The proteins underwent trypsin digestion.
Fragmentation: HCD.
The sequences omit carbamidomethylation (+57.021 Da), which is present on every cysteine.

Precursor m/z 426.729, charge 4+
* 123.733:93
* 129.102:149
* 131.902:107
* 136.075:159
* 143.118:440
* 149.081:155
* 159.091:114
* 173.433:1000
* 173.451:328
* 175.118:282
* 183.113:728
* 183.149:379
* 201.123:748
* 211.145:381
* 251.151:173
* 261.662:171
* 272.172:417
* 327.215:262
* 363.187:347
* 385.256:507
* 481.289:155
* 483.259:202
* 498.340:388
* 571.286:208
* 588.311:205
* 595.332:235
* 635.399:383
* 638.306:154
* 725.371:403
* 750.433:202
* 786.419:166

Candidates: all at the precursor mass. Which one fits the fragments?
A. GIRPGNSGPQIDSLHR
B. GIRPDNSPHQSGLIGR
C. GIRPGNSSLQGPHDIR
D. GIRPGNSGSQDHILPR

Choice D (GIRPGNSGSQDHILPR).

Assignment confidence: almost certain
Interpreted peaks: 143.118 a2+, 175.118 y1+, 272.172 y2+, 327.215 b3+, 385.256 y3+, 481.289 b5+, 483.259 y8++, 498.340 y4+, 595.332 b6+, 635.399 y5+, 750.433 y6+